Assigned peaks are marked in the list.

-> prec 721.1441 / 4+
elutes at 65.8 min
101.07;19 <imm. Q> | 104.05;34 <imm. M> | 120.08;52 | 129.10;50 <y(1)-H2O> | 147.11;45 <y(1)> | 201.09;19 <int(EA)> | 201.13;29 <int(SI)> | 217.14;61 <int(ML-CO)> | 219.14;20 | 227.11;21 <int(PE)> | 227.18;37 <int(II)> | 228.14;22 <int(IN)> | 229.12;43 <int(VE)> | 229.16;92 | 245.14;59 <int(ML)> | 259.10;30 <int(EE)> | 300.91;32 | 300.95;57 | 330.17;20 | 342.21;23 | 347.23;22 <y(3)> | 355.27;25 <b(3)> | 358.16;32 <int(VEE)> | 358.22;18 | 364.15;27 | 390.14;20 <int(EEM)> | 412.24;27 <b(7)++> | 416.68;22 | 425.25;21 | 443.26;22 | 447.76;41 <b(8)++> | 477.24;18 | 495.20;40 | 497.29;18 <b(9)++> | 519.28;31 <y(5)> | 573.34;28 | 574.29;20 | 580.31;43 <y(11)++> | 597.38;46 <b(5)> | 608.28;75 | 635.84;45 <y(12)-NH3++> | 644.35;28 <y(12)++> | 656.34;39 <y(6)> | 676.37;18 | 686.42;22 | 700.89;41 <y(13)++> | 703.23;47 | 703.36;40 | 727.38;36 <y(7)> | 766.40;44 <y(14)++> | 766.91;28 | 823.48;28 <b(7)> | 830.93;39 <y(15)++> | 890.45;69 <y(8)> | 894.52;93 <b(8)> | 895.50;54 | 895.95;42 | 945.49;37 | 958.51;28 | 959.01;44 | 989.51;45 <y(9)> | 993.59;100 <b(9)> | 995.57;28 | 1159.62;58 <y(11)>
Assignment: KIINQPEAVVEEMLQGLVYAHGDSIK 99%
Modifications: none
Explained intensity: 60%
Cleavages seen: 17 of 25
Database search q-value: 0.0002
Residues whose order the peaks leave open: K1-I3, N4-Q5, P6-E7, V10-E11, G16-L17, G22-D23, S24-I25

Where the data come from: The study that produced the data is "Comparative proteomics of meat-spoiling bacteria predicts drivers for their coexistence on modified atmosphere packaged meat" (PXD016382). The sample: material: bacterial cells; medium: meat simulation medium; time: exponential growth phase. Digestion was done with trypsin. Run on Q Exactive HF-X, fragmented with HCD.